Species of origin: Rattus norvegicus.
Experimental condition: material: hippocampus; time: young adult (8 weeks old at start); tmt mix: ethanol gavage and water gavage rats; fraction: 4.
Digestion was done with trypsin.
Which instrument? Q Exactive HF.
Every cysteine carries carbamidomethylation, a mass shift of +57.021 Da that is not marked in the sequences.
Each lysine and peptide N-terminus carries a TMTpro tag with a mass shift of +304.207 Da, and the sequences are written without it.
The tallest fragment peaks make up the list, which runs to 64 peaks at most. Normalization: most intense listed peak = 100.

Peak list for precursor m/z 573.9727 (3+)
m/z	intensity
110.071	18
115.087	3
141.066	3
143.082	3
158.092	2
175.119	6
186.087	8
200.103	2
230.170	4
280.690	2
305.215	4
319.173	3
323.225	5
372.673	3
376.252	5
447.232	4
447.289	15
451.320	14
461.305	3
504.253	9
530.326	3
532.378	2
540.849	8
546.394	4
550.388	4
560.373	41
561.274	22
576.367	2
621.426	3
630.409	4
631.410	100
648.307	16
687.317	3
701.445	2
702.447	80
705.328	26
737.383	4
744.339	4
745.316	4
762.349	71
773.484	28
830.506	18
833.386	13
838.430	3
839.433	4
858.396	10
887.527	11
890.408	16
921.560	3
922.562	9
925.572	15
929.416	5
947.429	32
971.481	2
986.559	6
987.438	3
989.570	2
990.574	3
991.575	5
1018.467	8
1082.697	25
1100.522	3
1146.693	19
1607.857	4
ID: AALAAAGGAGGSGGGAGSR, probability 99%
Elemental formula: C63[13C]7H119N23[15N]2O25; Monoisotopic mass: 1718.8984 Da; Matched intensity: 74%; Bonds covered: 16 of 18; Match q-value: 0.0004; Protein: Coiled-coil domain containing 85C (Ccdc85c, A0A8I5YBH3); Precursor neutral mass: 1718.896 Da; Order taken from the database: G15-A16, G17-S18
Explained peaks:
* 115.087 = internal-AA-CO
* 143.082 = internal-AA
* 158.092 = y1-NH3
* 175.119 = y1
* 186.087 = internal-AGG
* 200.103 = internal-AAG
* 305.215 = whole tag
* 319.173 = y3
* 372.673 = y10-H2O 2+
* 376.252 = b1
* 447.232 = y5
* 447.289 = b2
* 504.253 = y6
* 532.378 = a3
* 560.373 = b3
* 561.274 = y7
* 631.410 = b4
* 648.307 = y8
* 687.317 = y9-H2O
* 702.447 = b5
* 705.328 = y9
* 744.339 = y10-H2O
* 745.316 = y10-NH3
* 762.349 = y10
* 773.484 = b6
* 830.506 = b7
* 833.386 = y11
* 887.527 = b8
* 890.408 = y12
* 929.416 = y13-H2O
* 947.429 = y13
* 1018.467 = y14